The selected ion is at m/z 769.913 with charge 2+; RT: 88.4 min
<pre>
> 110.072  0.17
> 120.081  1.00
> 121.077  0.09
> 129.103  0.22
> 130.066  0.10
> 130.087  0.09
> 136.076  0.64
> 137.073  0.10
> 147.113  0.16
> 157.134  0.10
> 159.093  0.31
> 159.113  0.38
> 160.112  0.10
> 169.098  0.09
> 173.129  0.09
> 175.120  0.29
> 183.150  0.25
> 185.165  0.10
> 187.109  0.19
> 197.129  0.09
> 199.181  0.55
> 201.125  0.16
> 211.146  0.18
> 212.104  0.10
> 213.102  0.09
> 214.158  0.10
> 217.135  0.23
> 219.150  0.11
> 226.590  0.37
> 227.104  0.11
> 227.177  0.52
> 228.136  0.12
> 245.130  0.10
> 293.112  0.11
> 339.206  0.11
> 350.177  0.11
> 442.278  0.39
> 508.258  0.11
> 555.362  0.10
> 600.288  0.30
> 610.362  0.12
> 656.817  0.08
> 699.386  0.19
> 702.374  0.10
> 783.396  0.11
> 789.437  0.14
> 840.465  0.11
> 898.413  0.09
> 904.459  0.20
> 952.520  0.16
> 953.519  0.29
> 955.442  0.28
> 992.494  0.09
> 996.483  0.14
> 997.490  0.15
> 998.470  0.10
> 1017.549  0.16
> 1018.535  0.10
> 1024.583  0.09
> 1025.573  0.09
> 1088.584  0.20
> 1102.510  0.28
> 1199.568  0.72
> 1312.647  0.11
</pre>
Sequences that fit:
1. LILPFGDQFWFR | secure, 99%
PTMs: none; Molecular formula: C78H107N17O16; Theoretical neutral mass: 1537.8082 Da; Matched intensity: 38%; From protein: Delta(24)-sterol reductase (DIM, Q39085); Protein positions: 349-360; Measured neutral mass: 1537.811 Da
Ions assigned: F immonium at 120.081; W immonium at 159.093; y1 at 175.120; a2 at 199.181; b2 at 227.177; y3 at 508.258; y9++ at 600.288; y10++ at 656.817; y5 at 783.396; y6 at 898.413; y7 at 955.442; y8 at 1102.510; y9 at 1199.568; y10 at 1312.647

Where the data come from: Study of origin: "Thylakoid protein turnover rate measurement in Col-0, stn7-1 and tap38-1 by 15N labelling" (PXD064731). The specimen is from Arabidopsis thaliana. Experimental condition: strain: Col-0; genotype: wild type; treatment: 15N metabolic labelling. The protease here was trypsin. The peptide ions were fragmented by HCD; the mass spectrometer was Orbitrap Exploris 240.